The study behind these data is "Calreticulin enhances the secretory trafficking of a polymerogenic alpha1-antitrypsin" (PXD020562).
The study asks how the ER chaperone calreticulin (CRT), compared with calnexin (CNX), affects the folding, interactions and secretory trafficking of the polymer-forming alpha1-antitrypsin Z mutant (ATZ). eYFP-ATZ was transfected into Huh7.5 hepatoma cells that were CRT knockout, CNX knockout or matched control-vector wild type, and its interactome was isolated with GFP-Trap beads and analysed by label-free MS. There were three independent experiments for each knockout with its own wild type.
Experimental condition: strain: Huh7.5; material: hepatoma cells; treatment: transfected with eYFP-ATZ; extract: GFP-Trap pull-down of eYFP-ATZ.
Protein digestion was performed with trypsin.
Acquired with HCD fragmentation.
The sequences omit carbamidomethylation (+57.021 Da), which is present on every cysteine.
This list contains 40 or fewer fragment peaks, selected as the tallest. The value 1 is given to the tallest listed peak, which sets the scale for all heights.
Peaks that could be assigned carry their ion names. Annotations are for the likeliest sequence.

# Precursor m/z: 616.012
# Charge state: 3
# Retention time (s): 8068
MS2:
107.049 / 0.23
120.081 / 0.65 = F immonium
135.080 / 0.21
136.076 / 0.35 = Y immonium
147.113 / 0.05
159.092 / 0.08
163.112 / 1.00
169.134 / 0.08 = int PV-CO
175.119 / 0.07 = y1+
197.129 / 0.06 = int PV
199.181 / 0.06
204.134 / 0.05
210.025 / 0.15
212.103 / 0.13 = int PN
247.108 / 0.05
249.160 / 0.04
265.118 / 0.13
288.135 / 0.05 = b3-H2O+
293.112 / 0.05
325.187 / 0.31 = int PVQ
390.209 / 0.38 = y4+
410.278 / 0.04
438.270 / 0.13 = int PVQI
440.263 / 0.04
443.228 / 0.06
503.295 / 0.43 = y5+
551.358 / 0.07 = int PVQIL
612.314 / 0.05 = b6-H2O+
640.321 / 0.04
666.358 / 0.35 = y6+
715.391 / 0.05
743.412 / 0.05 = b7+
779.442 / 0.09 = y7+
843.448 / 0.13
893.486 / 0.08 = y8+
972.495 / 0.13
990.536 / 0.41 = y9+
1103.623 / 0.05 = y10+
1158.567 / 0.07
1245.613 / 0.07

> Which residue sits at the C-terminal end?
R, that is, arginine.

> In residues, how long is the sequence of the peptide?
Length: 17 residues.

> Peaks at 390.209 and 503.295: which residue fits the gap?
Peak-to-peak difference 113.086; matches leucine or isoleucine (L/I), residue mass 113.084.

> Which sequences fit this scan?
ASFPVQILPNLYLGSAR (high, 99%)

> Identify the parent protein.
Dual specificity protein phosphatase 9 (DUSP9, Q99956), residues 201 to 217.

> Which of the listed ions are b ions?
b7.